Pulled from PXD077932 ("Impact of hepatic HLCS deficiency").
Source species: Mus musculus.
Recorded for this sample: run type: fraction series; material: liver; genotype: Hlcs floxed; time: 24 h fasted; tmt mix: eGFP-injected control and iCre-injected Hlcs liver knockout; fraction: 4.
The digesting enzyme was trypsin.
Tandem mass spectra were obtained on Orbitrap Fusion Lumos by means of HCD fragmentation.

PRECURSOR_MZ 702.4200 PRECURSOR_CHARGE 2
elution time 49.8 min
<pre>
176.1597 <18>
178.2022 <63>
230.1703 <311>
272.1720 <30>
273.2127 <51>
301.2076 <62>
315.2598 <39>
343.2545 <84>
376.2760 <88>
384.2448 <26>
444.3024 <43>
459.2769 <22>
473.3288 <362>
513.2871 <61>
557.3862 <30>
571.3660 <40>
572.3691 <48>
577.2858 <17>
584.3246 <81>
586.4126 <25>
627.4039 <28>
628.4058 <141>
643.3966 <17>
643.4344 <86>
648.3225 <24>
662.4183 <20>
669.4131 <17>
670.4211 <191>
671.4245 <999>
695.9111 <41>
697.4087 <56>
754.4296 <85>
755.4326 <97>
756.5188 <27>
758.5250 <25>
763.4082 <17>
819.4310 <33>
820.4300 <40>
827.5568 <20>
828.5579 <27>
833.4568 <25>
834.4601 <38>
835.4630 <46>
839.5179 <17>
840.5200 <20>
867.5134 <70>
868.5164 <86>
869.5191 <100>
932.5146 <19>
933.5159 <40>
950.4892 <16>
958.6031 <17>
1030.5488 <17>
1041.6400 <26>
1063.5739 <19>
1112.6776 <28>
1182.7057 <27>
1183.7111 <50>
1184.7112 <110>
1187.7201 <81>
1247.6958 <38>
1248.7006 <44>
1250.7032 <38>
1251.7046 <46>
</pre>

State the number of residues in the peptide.
The peptide has 9 residues.

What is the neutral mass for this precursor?
Subtract 1.00728 from the m/z and multiply the result by 2: 1402.825 Da.

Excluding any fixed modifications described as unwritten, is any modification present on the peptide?
Yes. Modification list: a TMT 6/10/11-plex tag on the N-terminus, oxidation on M2 and a TMT 6/10/11-plex tag on K9.

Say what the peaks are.
473.3288 is y2 | 230.1703 is cleaved tag | 670.4211 is precursor-CH4SO++ | 376.2760 is y1 | 643.4344 is y4 | 754.4296 is b6-CH4SO | 584.3246 is b4-CH4SO | 867.5134 is b7-CH4SO | 301.2076 is b1 | 513.2871 is b3-CH4SO | 697.4087 is b5-CH4SO | 273.2127 is a1 | 756.5188 is y5 | 384.2448 is b2-CH4SO | 586.4126 is y3 | 648.3225 is b4 | 827.5568 is y6 | 577.2858 is b3

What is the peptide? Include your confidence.
[+229.1629]-AM[+15.9949]EAIGLPK[+229.1629]
Assignment confidence: 99%